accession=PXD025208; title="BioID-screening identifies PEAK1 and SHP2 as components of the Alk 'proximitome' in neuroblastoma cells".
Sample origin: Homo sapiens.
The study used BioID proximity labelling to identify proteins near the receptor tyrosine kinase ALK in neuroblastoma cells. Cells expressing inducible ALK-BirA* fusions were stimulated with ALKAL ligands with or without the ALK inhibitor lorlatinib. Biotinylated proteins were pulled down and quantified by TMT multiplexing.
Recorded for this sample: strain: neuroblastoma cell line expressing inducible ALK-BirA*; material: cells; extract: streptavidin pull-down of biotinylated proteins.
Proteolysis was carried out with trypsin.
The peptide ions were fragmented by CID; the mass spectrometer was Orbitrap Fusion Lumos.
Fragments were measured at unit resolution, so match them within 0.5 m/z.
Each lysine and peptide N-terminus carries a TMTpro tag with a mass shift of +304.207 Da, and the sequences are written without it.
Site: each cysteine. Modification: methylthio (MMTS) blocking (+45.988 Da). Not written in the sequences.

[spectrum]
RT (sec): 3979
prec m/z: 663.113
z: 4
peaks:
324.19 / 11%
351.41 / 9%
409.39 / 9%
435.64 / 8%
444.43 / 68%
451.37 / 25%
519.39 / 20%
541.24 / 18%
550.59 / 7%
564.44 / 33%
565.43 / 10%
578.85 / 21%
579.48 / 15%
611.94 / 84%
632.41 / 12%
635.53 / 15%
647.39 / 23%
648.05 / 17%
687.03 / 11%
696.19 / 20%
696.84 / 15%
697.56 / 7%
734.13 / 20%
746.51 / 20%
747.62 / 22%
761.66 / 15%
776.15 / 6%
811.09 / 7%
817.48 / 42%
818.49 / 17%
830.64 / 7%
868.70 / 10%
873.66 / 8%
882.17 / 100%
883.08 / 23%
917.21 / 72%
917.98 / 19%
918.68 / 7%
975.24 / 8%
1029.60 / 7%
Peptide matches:
1. VDINAPDVEVHGPDWHLK (0.99)
PTMs: only the fixed ones
Elemental formula: C108[13C]14H187N27[15N]4O34
Backbone bonds with an ion: 15 of 17
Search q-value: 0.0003
From protein: Neuroblast differentiation-associated protein AHNAK (AHNAK, Q09666)
Species: Homo sapiens
Residues the ladder does not order: V1-D2, P13-D14
Peak annotations:
m/z 882.17: b14²⁺
m/z 611.94: y13³⁺
m/z 917.21: y13²⁺
m/z 444.43: y4²⁺
m/z 817.48: b5
m/z 564.44: y2
m/z 451.37: y1
m/z 647.39: y8²⁺
m/z 747.62: b11²⁺
m/z 578.85: y7²⁺
m/z 519.39: b2
m/z 746.51: b4
m/z 818.49: b5+i
m/z 696.84: y9²⁺
m/z 635.53: y14³⁺
m/z 761.66: y10²⁺
m/z 632.41: b3
m/z 565.43: y2+i
m/z 868.70: y12²⁺
m/z 409.39: b5²⁺
m/z 351.41: y3²⁺
m/z 975.24: b15²⁺
m/z 811.09: y11²⁺
m/z 550.59: y6²⁺
m/z 1029.60: b7
m/z 776.15: b12²⁺